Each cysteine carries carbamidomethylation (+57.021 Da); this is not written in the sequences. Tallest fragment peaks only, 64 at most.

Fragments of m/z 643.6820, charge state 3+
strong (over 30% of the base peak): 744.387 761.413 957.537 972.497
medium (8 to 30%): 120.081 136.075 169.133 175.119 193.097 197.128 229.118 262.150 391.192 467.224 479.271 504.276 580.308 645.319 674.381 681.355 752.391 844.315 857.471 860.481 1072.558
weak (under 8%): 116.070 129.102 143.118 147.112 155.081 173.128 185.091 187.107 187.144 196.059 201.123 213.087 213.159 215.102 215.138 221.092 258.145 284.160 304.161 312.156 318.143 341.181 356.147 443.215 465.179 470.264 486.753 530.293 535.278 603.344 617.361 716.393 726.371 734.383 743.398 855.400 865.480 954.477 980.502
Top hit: KSNTVDVIDPVSGLLESR
Estimated probability: 99%
Mods: none | Calculated monoisotopic mass: 1928.0215 Da | Error: +1.4 ppm | Organism: Marchantia polymorpha | Precursor neutral mass: 1928.024 Da | Stretches of unproven order: K1-V5
Explained peaks:
* 761.413 = y7
* 972.497 = b9
* 744.387 = b7
* 957.537 = y9
* 674.381 = y6
* 169.133 = internal-PV-CO
* 645.319 = b6
* 504.276 = y4
* 479.271 = y9^2
* 262.150 = y2
* 175.119 = y1
* 197.128 = internal-PV
* 857.471 = b8
* 860.481 = y8
* 1072.558 = y10
* 391.192 = y3
* 229.118 = internal-ID
* 535.278 = b10^2
* 617.361 = y5
* 284.160 = internal-PVS
* 530.293 = b5
* 185.091 = internal-DP-CO
* 213.087 = internal-DP
* 312.156 = internal-DPV
* 187.107 = internal-VS
* 486.753 = b9^2
* 201.123 = internal-TV
* 726.371 = b7-H2O
* 215.102 = internal-VD
* 716.393 = a7
* 258.145 = internal-SGL
* 341.181 = internal-PVSG
* 470.264 = y9-H2O^2
* 173.128 = internal-TV-CO
* 743.398 = y7-H2O
* 213.159 = internal-VI
* 443.215 = internal-DVID
Probable co-eluting peptide: GYPGYM(ox)YTDLATIYER/3 at m/z 643.63, with b2 221.092, y2 304.161, b3 318.143, y3 467.224, y4 580.308, y5 681.355, y6 752.391, y7 865.480, y8 980.502

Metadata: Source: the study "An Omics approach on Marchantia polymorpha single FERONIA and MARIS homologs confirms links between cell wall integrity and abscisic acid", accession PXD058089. The specimen is from Marchantia polymorpha. Peptides were generated by digestion with trypsin. The measurements used Q Exactive Plus as the mass spectrometer and HCD for fragmentation.